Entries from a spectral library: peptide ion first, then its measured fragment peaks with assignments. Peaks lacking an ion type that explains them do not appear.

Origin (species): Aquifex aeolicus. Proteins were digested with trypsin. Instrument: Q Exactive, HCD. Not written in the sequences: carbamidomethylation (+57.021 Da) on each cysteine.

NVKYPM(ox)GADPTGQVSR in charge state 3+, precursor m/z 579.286
[171.113]=64 [internal PT-CO]
[175.119]=45 [y1]
[186.124]=496 [a2]
[199.108]=42 [internal PT]
[214.118]=135 [b2]
[245.095]=45 [internal PM(ox)]
[262.151]=64 [y2]
[292.165]=29 [internal KY]
[315.170]=33 [y6-H2O^2]
[361.220]=67 [y3]
[372.703]=396 [y7^2]
[373.156]=39 [internal PM(ox)GA]
[375.187]=27 [b6^2]
[403.694]=27 [b7^2]
[430.218]=33 [y8^2]
[488.181]=198 [internal PM(ox)GAD]
[488.245]=40 [b4-NH3]
[489.278]=42 [y4]
[505.275]=140 [b4]
[536.252]=39 [b10-H2O^2]
[546.300]=283 [y5]
[607.283]=41 [y12-H2O^2]
[616.290]=128 [y12^2]
[647.349]=284 [y6]
[697.825]=35 [y13^2]
[726.391]=88 [y7-H2O]
[729.871]=34 [y14-CH4SO^2]
[744.399]=999 [y7]
[761.871]=68 [y14^2]
[806.380]=32 [b7]
[841.411]=54 [y8-H2O]
[859.426]=276 [y8]
[987.486]=85 [y10]
[992.457]=66 [b9]
[1231.564]=30 [y12]
Confidence: almost certain